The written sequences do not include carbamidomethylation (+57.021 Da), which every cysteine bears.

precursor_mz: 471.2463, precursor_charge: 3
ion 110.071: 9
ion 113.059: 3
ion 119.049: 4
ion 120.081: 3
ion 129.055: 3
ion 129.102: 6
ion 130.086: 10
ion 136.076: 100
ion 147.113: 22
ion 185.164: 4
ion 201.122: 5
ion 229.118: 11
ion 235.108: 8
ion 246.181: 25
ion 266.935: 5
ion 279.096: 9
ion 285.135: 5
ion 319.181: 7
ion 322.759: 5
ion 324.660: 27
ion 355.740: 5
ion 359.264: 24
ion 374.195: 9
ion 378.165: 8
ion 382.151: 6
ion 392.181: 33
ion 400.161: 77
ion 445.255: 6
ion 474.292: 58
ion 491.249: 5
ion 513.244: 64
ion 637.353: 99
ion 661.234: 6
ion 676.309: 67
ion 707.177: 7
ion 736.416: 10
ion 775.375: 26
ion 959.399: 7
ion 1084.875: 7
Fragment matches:
H immonium 110.071
F immonium 120.081
y1-H2O 129.102
y1-NH3 130.086
Y immonium 136.076
y1 147.113
internal DL-CO 201.122
internal DL 229.118
a2 235.108
y2 246.181
internal YD 279.096
internal FH 285.135
y5^2 319.181
y3 359.264
internal VYD 378.165
b3-H2O 382.151
internal YDL 392.181
b3 400.161
y4 474.292
internal VYDL 491.249
b4 513.244
y5 637.353
b5 676.309
y6 736.416
b6 775.375
Peptide: DFHIYVYDLVK
Match confidence: secure, 99%
Could also be: none in contention
Mods: none | Formula: C69H98N14O18 | Calculated mass: 1410.7184 Da | Share of listed intensity explained: 88% | Bond coverage: 8 of 10 | Precursor neutral mass: 1410.717 Da | Order not fixed by the main ion series: D1-H3

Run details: The sample comes from Homo sapiens. Acquired with HCD fragmentation.